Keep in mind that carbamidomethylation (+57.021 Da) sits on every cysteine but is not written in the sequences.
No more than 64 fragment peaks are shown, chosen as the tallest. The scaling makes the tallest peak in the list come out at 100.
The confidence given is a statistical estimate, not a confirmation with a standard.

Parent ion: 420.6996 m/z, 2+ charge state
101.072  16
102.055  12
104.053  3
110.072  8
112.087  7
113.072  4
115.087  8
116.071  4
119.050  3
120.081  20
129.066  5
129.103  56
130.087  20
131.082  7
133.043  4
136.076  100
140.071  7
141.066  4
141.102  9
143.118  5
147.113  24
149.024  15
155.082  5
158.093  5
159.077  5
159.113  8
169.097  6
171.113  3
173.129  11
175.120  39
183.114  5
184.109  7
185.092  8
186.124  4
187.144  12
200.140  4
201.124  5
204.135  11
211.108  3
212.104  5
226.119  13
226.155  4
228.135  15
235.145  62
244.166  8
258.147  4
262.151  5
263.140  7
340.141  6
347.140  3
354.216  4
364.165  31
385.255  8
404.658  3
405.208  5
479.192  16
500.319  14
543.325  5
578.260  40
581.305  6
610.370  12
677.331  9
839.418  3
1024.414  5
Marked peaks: 136.076 [Imm-Y], 235.145 [a2], 129.103 [y1-H2O], 578.260 [y5], 364.165 [y3], 147.113 [y1], 130.087 [y1-NH3], 479.192 [y4], 204.135 [y2], 677.331 [y6], 263.140 [b2], 186.124 [y2-H2O], 133.043 [Imm-C(cam)], 347.140 [y3-NH3]
Peptide call: YVVDCGK
Confidence: 0.99
Bond coverage: 6 of 6; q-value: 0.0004; From protein: Probable ATP-dependent RNA helicase DHX37 (DHX37, Q8IY37); Protein positions: 634-640; Precursor neutral mass: 839.385 Da; Order not shown by the fragments: none

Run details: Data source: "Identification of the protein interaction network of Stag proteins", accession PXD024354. Sample source (organism): Homo sapiens. Sample conditions: strain: HCT116 RAD21-mAID-mClover OsTIR1; material: chromatin-bound protein immunoprecipitate. The digestion used trypsin. The spectra were recorded on Q Exactive. Fragment m/z values are singly charged equivalents where a charge could be assigned, and as recorded otherwise.